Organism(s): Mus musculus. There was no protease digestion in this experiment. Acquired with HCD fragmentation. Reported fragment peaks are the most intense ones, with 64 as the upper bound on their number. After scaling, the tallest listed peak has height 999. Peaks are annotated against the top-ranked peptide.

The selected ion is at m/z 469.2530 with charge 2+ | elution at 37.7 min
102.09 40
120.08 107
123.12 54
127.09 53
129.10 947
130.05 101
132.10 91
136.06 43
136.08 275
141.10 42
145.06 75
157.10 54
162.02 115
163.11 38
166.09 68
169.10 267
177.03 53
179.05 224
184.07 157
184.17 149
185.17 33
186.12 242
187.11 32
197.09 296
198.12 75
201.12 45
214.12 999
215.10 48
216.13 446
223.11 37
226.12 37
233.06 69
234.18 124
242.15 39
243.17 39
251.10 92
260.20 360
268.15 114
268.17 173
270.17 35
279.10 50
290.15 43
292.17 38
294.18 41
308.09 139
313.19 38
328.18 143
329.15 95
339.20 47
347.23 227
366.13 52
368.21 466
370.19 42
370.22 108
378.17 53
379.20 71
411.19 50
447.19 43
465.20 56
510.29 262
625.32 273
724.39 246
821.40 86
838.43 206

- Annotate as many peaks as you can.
  132.10 y1, 260.20 y2, 347.23 y3, 510.29 y4, 625.32 y5, 724.39 y6, 838.43 y7, 214.12 b2, 313.19 b3, 243.17 y2-NH3, 821.40 y7-NH3, 197.09 b2-NH3, 411.19 b4-NH3, 186.12 a2, 187.11 internal VD-CO, 198.12 internal SK-H2O, 215.10 internal VD, 216.13 internal SK, 223.11 internal YS-CO, 251.10 internal YS, 279.10 internal DY, 329.15 internal NVD, 366.13 internal DYS, 378.17 internal VDY, 379.20 internal YSK, 465.20 internal VDYS, 136.08 imm. Y

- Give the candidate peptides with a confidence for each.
    VNVDYSKL (very high, 99%)